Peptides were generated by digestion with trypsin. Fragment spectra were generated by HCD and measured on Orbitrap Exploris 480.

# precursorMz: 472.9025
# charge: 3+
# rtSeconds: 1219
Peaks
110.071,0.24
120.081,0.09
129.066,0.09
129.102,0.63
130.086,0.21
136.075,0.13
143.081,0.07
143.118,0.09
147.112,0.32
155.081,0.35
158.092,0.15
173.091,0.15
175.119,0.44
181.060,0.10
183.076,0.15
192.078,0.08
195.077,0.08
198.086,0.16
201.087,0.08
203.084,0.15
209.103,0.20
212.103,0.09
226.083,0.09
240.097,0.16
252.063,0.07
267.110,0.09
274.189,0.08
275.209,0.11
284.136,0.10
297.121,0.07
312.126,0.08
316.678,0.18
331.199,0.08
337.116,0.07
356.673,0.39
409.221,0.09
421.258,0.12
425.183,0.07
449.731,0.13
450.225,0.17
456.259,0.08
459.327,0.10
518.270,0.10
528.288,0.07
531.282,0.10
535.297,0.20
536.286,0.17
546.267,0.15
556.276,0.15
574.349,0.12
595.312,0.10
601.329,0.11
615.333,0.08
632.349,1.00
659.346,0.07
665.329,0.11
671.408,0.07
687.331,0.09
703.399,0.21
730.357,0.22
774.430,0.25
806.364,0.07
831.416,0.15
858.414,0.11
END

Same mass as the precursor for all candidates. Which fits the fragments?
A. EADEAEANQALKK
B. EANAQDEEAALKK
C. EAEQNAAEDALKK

Answer: C
Series b and y, matched ions: 4 for A, 4 for B and 7 for C.

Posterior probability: 0.99
Marked peaks: 147.112 y1+ | 275.209 y2+ | 459.327 y4+ | 574.349 y5+ | 703.399 y6+ | 774.430 y7+ | 201.087 b2+ | 129.102 y1-H2O+ | 130.086 y1-NH3+ | 183.076 b2-H2O+ | 173.091 a2+